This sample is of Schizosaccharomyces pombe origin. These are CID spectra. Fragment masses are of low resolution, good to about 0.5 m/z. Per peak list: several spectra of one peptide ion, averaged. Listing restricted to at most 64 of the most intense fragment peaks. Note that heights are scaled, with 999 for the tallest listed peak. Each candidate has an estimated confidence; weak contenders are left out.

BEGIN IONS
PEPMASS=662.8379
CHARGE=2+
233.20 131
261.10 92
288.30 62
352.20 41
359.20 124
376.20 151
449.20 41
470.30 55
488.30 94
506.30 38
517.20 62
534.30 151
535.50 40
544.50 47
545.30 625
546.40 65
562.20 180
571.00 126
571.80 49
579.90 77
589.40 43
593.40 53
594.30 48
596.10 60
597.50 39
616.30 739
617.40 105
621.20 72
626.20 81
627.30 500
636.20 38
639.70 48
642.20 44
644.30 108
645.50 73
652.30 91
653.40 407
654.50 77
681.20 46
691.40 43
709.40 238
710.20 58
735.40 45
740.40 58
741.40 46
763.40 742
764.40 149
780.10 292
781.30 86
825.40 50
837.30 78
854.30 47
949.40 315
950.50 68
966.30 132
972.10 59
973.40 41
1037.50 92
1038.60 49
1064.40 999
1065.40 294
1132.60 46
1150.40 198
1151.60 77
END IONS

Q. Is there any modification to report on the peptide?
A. No.

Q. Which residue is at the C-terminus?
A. Arginine, i.e. R.

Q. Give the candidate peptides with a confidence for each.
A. FIDWFAGEALR
Est. probability: 0.99

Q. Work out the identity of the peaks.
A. 233.20 is a2 | 261.10 is b2 | 288.30 is y2 | 359.20 is y3 | 376.20 is b3 | 470.30 is y4-H2O | 488.30 is y4 | 534.30 is a4 | 545.30 is y5 | 546.40 is y5 iso1 | 562.20 is b4 | 589.40 is y10++ | 616.30 is y6 | 617.40 is y6 iso1 | 653.40 is prec-H2O++ | 691.40 is b5-H2O | 709.40 is b5 | 763.40 is y7 | 764.40 is y7 iso1 | 780.10 is b6 | 837.30 is b7 | 949.40 is y8 | 950.50 is y8 iso1 | 966.30 is b8 | 1037.50 is b9 | 1038.60 is b9 iso1 | 1064.40 is y9 | 1065.40 is y9 iso1 | 1132.60 is b10-H2O | 1150.40 is b10 | 1151.60 is b10 iso1

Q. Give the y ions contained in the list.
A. y2, y3, y4, y5, y6, y7, y8, y9 and y10.

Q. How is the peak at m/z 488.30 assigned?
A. m/z 488.30 is assigned as y4, that is, the last 4 residues (EALR), charge 1+.

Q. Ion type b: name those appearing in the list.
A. b2, b3, b4, b5, b6, b7, b8, b9 and b10.

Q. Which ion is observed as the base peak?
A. m/z 1064.40 is assigned as y9, that is, the last 9 residues (DWFAGEALR), charge 1+.